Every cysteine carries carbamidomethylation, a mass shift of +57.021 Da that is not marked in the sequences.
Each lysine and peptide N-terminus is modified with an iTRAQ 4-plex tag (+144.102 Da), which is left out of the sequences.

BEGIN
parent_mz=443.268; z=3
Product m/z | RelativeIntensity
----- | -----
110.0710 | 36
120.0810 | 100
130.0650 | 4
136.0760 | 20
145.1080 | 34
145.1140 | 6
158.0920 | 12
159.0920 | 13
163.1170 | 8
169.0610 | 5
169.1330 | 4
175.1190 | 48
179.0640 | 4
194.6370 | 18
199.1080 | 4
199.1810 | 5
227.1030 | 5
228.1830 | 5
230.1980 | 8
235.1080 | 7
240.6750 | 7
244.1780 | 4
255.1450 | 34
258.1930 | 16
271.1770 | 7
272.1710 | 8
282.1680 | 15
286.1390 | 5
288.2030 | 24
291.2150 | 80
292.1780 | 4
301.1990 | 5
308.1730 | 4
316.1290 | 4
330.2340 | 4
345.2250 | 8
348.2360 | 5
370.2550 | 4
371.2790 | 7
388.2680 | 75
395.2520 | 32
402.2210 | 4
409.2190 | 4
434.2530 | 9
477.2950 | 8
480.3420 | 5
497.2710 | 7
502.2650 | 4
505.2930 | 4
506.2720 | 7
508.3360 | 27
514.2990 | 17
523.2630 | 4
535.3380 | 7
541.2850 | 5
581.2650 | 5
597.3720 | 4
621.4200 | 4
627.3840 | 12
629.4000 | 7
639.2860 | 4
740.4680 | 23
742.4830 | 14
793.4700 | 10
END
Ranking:
1. HLLLGDFPK 0.99
PTMs: only the fixed ones
Theoretical neutral mass: 1326.7903 Da
Matched intensity: 51%
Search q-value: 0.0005
Protein match: Lysocardiolipin acyltransferase 1 (Lclat1, Q3UN02)
Species: Mus musculus
Neutral mass: 1326.782 Da
Order not shown by the fragments: G5-D6
Matched peaks: 291.22 is y1; 388.27 is y2; 194.64 is y2++; 535.34 is y3; 282.17 is b1; 395.25 is b2; 508.34 is b3; 621.42 is b4; 793.47 is b6; 370.26 is y2-H2O; 402.22 is y6-NH3++; 480.34 is a3; 286.14 is int. LGD; 110.07 is immonium H; 120.08 is immonium F; 145.11 is whole tag

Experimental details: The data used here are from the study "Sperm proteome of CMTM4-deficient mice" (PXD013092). In terms of species, the sample is from Mus musculus. Sample details: material: sperm; itraq mix: Cmtm4 knockout and wild type. Proteolytic enzyme: trypsin. The measurements were made on Q Exactive.